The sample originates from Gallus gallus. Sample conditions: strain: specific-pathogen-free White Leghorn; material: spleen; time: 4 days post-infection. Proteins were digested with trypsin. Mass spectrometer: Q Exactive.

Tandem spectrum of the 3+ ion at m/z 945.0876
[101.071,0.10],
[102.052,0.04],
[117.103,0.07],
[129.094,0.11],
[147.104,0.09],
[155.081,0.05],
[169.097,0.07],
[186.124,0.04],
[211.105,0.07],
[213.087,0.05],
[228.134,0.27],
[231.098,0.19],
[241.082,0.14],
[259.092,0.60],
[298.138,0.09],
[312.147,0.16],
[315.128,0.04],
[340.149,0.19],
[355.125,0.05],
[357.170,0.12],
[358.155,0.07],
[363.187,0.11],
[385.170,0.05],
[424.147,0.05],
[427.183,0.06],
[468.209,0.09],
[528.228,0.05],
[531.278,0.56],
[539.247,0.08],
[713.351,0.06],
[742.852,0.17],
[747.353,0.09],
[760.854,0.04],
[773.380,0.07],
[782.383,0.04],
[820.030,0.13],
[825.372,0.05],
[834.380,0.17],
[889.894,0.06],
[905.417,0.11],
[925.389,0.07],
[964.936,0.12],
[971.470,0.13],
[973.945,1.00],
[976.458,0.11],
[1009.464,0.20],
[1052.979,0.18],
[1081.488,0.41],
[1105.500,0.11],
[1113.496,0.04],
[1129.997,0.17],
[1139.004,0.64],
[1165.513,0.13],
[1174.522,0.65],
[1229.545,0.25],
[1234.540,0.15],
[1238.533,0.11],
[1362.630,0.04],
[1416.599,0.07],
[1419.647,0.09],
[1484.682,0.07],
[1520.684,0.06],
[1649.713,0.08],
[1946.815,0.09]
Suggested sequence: EEVQAN[Deamidated]GSAPAEETGKEEAASSEPASEK
How sure: 99%
Other candidates: -
Modifications: deamidation on N6 | Theoretical neutral mass: 2832.2421 Da | Intensity explained: 79% | Bond coverage: 21 of 27 | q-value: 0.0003 | Protein match: Myristoylated alanine-rich C-kinase substrate (MARCKS, P16527) | Residues: 54-81 | Taxon: Gallus gallus
Peaks accounted for:
[101.071,0.10] [immonium Q],
[102.052,0.04] [?],
[117.103,0.07] [?],
[129.094,0.11] [?],
[147.104,0.09] [?],
[155.081,0.05] [?],
[169.097,0.07] [AP internal],
[186.124,0.04] [GK internal],
[211.105,0.07] [?],
[213.087,0.05] [?],
[228.134,0.27] [VQ internal],
[231.098,0.19] [a2],
[241.082,0.14] [b2-H2O],
[259.092,0.60] [b2],
[298.138,0.09] [PAE internal],
[312.147,0.16] [?],
[315.128,0.04] [QAN[Deamidated] internal],
[340.149,0.19] [b3-H2O],
[355.125,0.05] [?],
[357.170,0.12] [?],
[358.155,0.07] [b3],
[363.187,0.11] [y3],
[385.170,0.05] [SEPA internal],
[424.147,0.05] [?],
[427.183,0.06] [PAEE internal],
[468.209,0.09] [b4-H2O],
[528.228,0.05] [PAEET internal],
[531.278,0.56] [y5],
[539.247,0.08] [b5-H2O],
[713.351,0.06] [?],
[742.852,0.17] [?],
[747.353,0.09] [y7],
[760.854,0.04] [y15^2],
[773.380,0.07] [?],
[782.383,0.04] [?],
[820.030,0.13] [?],
[825.372,0.05] [y16^2],
[834.380,0.17] [y8],
[889.894,0.06] [y17^2],
[905.417,0.11] [y9],
[925.389,0.07] [?],
[964.936,0.12] [?],
[971.470,0.13] [?],
[973.945,1.00] [y19^2],
[976.458,0.11] [y10],
[1009.464,0.20] [y20^2],
[1052.979,0.18] [y21^2],
[1081.488,0.41] [y22^2],
[1105.500,0.11] [y11],
[1113.496,0.04] [?],
[1129.997,0.17] [y23-H2O^2],
[1139.004,0.64] [y23^2],
[1165.513,0.13] [y24-H2O^2],
[1174.522,0.65] [y24^2],
[1229.545,0.25] [y25-H2O^2],
[1234.540,0.15] [y12],
[1238.533,0.11] [y25^2],
[1362.630,0.04] [y13],
[1416.599,0.07] [?],
[1419.647,0.09] [y14],
[1484.682,0.07] [?],
[1520.684,0.06] [y15],
[1649.713,0.08] [?],
[1946.815,0.09] [?]